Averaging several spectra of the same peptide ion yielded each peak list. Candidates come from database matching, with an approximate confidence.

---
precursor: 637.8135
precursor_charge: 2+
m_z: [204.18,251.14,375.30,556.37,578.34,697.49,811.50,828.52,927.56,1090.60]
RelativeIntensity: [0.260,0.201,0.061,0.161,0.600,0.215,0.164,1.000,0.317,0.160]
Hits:
  PSYVHIMENGK (confidence 99%)
Cleavages seen: 5 of 10
Stretches of unproven order: P1-S2, H5-I6, M7-N9, G10-K11
Fragment matches:
204.18 → y2
578.34 → y5
828.52 → y7
927.56 → y8
1090.60 → y9
697.49 → b6
811.50 → y7-NH3

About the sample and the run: Origin (species): Zea mays. Fragmentation | HCD. MS2 resolution: low (0.5 m/z tolerance).